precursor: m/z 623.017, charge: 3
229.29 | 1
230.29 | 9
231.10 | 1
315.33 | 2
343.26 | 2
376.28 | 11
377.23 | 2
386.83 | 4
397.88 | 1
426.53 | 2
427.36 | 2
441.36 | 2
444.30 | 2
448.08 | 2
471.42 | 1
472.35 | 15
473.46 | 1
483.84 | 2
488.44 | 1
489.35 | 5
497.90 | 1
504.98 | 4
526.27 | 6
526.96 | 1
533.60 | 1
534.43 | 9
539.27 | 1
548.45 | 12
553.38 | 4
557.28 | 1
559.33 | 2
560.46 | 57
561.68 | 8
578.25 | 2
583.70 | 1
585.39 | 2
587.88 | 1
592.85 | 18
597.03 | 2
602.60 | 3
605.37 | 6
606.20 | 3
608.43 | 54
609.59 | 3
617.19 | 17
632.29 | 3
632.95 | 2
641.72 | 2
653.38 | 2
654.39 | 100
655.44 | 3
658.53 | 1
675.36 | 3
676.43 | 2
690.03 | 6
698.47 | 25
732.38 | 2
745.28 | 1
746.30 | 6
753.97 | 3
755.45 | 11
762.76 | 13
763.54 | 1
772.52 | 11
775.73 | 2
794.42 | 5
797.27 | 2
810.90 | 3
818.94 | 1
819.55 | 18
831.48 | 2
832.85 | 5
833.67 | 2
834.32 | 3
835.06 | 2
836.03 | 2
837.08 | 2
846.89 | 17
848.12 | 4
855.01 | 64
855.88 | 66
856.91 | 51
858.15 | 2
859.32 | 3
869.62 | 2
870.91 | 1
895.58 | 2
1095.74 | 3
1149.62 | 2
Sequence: no reliable match
Neutral mass: 1866.029 Da

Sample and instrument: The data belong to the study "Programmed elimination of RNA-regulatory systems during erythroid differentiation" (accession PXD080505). The study's record names Homo sapiens and Mus musculus. Recorded for this sample: material: sorted blood reticulocytes; method: TMT multiplexed, SPS-MS3 with FAIMS; fraction: BPRP fraction 10. The enzyme used for digestion was trypsin. Fragmentation was done with CID. Fragment m/z values are accurate only to about 0.5.